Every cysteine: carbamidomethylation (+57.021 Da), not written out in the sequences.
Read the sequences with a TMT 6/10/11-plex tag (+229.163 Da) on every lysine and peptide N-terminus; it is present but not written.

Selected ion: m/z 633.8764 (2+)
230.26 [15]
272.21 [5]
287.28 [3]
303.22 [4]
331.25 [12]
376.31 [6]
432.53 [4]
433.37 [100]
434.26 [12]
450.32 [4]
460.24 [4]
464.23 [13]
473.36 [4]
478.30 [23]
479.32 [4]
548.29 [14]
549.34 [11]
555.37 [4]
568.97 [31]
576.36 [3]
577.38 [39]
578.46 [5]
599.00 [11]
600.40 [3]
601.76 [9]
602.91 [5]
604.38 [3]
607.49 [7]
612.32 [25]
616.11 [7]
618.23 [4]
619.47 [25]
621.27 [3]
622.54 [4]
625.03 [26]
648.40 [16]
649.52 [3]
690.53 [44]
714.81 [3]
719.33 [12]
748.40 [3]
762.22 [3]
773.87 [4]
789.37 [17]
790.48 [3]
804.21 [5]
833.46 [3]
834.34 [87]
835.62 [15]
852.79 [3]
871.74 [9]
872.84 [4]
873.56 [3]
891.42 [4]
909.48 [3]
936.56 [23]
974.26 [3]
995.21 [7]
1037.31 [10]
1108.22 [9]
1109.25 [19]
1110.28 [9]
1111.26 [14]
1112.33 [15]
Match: TFVAADGK - secure, 99%
Elemental formula: C52[13C]8H97N11[15N]2O16; Theoretical neutral mass: 1265.7385 Da; Precursor error: -0.2 ppm; Protein match: Glia-derived nexin (SERPINE2, P07093); Protein positions: 206-213; Neutral mass: 1265.738 Da; Order not fixed by the main ion series: none
Ions assigned:
230.26 [15] none
272.21 [5] none
287.28 [3] none
303.22 [4] a1
331.25 [12] b1
376.31 [6] y1
432.53 [4] none
433.37 [100] y2
434.26 [12] y2 iso1
450.32 [4] a2
460.24 [4] b2-H2O
464.23 [13] none
473.36 [4] none
478.30 [23] b2
479.32 [4] b2 iso1
548.29 [14] y3
549.34 [11] none
555.37 [4] none
568.97 [31] none
576.36 [3] none
577.38 [39] b3
578.46 [5] b3 iso1
599.00 [11] none
600.40 [3] none
601.76 [9] none
602.91 [5] none
604.38 [3] none
607.49 [7] none
612.32 [25] none
616.11 [7] none
618.23 [4] none
619.47 [25] y4
621.27 [3] none
622.54 [4] none
625.03 [26] parent-H2O^2
648.40 [16] b4
649.52 [3] b4 iso1
690.53 [44] y5
714.81 [3] none
719.33 [12] b5
748.40 [3] none
762.22 [3] none
773.87 [4] none
789.37 [17] y6
790.48 [3] y6 iso1
804.21 [5] none
833.46 [3] none
834.34 [87] b6
835.62 [15] none
852.79 [3] none
871.74 [9] none
872.84 [4] none
873.56 [3] b7-H2O
891.42 [4] b7
909.48 [3] none
936.56 [23] y7
974.26 [3] none
995.21 [7] none
1037.31 [10] none
1108.22 [9] none
1109.25 [19] none
1110.28 [9] none
1111.26 [14] none
1112.33 [15] none

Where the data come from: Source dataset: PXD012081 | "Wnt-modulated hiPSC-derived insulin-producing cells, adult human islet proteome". In terms of species, the sample is from Homo sapiens. Conditions of this sample: run type: fraction series; material: hiPSC-derived pancreatic endocrine cells and adult pancreatic islets (mixed in TMT pool); extract: basic pH reversed-phase peptide fraction. Cleavage enzyme: trypsin. MS2 spectra: CID, acquired on Orbitrap Fusion. Fragment m/z values are accurate only to about 0.5.